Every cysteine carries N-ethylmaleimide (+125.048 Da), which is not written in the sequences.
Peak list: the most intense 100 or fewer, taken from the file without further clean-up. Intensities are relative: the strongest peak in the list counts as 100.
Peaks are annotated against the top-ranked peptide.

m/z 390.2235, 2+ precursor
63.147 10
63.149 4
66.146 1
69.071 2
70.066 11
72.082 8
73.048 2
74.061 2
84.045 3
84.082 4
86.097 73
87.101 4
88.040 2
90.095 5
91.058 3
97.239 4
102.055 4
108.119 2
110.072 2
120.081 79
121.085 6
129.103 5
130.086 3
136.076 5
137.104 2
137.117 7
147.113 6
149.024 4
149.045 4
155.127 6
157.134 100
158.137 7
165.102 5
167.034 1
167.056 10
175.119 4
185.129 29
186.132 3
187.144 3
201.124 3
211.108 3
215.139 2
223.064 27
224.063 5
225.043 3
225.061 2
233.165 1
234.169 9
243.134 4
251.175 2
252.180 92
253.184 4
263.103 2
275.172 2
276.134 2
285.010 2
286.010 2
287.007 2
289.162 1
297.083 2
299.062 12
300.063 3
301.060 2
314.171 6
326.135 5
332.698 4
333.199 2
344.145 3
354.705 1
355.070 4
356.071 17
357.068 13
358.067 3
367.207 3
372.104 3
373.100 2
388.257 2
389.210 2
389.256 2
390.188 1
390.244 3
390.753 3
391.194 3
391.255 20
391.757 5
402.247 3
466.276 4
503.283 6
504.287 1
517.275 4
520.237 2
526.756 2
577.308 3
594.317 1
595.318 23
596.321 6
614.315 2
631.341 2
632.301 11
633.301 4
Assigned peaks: y1 +K[+8.0142] (155.13), y2 +P (252.18), y3 +D (367.21), y4 +V (466.28), y5 +E (595.32), y6++ +I (354.71), b2 +AI (185.13), b3 +E (314.17), y1-H2O (137.12), y2-H2O (234.17), y5-H2O (577.31), a2 (157.13), int IE-CO (215.14), int IE (243.13), int EVD-H2O (326.14), int EVD (344.15), imm. P (70.07), imm. V (72.08), imm. E-H2O (84.05), imm. L/I (86.10), imm. D (88.04), imm. E (102.06), imm. L/I M+1 (87.10), a2 M+1 (158.14), b2 M+1 (186.13), y2 M+1 (253.18), y5 M+1 (596.32)
Putative IDs:
- AIEVDPK[+8.0142] [99%]
Modified residues: a heavy SILAC label on K7; Formula: C28[13C]6H58N6[15N]2O12; Theoretical neutral mass: 778.4316 Da; Precursor mass error: +1.1 ppm; Backbone bonds with an ion: 6 of 6; Observed mass: 778.432 Da

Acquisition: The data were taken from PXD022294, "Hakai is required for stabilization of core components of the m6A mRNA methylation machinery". This sample is of Drosophila melanogaster origin. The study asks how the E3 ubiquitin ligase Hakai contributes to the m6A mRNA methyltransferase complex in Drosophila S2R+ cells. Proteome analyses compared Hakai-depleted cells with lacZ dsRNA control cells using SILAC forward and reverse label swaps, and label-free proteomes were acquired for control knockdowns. Experimental condition: strain: S2R+; material: cells; silac mix: Hakai knockdown (heavy) vs lacZ control knockdown (light), forward. The protease here was trypsin. Precursors were fragmented using HCD; instrument: Q Exactive Plus.